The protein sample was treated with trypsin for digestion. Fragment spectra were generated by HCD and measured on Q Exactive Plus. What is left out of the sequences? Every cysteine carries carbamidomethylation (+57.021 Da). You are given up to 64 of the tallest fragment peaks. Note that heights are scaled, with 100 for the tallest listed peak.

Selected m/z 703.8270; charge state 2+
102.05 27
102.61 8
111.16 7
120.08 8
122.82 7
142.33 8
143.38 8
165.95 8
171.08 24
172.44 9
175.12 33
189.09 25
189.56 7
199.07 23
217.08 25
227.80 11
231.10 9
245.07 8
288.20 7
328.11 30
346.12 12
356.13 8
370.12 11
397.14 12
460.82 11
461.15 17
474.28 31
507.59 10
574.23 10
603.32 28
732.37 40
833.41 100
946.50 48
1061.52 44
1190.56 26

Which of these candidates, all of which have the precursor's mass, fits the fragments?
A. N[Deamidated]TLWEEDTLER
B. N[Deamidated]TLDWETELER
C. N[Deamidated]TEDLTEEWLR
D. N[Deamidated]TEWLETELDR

Selected: C, N[Deamidated]TEDLTEEWLR.

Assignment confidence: firm
Fragment annotation: y1 = 175.12; y2 = 288.20; y3 = 474.28; y4 = 603.32; y5 = 732.37; y6 = 833.41; y7 = 946.50; y8 = 1061.52; y9 = 1190.56; b2 = 217.08; b3 = 346.12; b4 = 461.15; b5 = 574.23; b2-H2O = 199.07; b3-H2O = 328.11; a2 = 189.09; int TE = 231.10; int ED = 245.07; imm E = 102.05